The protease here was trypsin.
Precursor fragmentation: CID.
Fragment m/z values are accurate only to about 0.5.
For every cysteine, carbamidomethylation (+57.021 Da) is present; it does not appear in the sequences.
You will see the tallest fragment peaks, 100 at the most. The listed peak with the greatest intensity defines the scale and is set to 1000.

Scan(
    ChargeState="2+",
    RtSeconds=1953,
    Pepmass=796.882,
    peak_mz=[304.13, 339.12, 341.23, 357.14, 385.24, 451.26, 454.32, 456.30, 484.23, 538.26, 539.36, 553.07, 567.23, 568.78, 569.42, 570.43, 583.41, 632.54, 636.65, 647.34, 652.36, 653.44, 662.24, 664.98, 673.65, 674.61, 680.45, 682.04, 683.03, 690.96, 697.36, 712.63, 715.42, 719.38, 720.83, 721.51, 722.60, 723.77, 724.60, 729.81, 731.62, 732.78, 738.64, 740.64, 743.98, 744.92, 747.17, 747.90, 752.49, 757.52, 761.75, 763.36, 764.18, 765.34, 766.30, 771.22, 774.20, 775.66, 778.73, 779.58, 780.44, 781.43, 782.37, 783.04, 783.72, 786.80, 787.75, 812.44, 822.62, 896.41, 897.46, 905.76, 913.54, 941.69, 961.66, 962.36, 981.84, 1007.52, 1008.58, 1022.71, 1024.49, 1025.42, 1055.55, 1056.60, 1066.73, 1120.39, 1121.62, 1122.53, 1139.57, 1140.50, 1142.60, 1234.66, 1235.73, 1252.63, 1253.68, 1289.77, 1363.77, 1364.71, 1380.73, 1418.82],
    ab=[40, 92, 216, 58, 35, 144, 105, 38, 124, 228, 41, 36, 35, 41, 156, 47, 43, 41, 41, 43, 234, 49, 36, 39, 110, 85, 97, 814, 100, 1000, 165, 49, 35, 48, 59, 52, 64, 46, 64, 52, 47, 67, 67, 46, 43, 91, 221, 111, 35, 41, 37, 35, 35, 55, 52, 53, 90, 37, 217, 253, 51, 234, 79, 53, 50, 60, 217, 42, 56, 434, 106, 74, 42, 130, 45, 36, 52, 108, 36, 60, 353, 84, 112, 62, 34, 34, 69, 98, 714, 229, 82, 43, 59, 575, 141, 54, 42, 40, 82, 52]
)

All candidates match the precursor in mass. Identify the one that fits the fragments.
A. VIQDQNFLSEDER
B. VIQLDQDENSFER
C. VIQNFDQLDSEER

VIQLDQDENSFER, choice B. Per candidate, the matched b and y ions number 11 for A, 22 for B and 10 for C.

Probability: 0.99
Peak annotations:
| m/z | ion |
|---|---|
| 304.13 | y2 |
| 341.23 | b3 |
| 451.26 | y3 |
| 454.32 | b4 |
| 538.26 | y4 |
| 539.36 | y4 isotope |
| 569.42 | b5 |
| 652.36 | y5 |
| 653.44 | y5 isotope |
| 680.45 | b6-NH3 |
| 682.04 | y11-H2O 2+ |
| 690.96 | y11 2+ |
| 697.36 | b6 |
| 763.36 | y6-H2O |
| 781.43 | y6 |
| 782.37 | y6 isotope |
| 787.75 | prec-H2O 2+ |
| 812.44 | b7 |
| 896.41 | y7 |
| 897.46 | y7 isotope |
| 913.54 | a8 |
| 1007.52 | y8-NH3 |
| 1008.58 | y8-NH3 isotope |
| 1024.49 | y8 |
| 1025.42 | y8 isotope |
| 1055.55 | b9 |
| 1056.60 | b9 isotope |
| 1122.53 | y9-NH3 |
| 1139.57 | y9 |
| 1140.50 | y9 isotope |
| 1142.60 | b10 |
| 1234.66 | y10-H2O |
| 1252.63 | y10 |
| 1253.68 | y10 isotope |
| 1289.77 | b11 |
| 1380.73 | y11 |
| 1418.82 | b12 |